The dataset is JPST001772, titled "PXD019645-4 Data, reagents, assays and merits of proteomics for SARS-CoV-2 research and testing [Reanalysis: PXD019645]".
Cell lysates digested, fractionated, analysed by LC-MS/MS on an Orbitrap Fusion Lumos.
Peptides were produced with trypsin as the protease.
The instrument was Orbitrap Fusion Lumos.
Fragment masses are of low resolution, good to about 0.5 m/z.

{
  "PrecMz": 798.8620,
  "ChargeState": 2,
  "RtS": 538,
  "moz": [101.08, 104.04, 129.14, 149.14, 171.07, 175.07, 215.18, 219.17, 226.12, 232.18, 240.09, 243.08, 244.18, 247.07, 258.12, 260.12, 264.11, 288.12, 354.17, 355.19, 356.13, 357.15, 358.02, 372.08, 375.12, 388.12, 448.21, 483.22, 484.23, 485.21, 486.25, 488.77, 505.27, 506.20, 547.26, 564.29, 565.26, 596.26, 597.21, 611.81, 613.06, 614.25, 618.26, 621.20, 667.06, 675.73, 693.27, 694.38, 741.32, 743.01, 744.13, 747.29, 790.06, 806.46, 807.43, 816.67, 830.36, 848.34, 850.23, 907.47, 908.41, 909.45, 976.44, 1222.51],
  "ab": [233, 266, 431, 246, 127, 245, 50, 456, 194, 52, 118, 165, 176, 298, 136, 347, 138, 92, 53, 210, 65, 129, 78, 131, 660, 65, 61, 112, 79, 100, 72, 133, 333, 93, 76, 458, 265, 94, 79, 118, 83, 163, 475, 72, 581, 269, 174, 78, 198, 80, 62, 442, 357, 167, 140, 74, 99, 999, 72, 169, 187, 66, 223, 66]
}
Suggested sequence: DMQMDKTELGC[Carbamidomethyl]LR (0.99)
Precursor neutral mass: 1595.709 Da
Fragment assignments: M immonium (104.04), y1 (175.07), a2 (219.17), b2 (247.07), y2 (288.12), b3-H2O (357.15), b3 (375.12), y3 (448.21), y8++ (488.77), y4 (505.27), y10++ (611.81), y5 (618.26), b5 (621.20), y11++ (675.73), y12++ (741.32), y6 (747.29), p-H2O++ (790.06), y7-H2O (830.36), y7 (848.34), b7 (850.23), y8 (976.44), y10 (1222.51)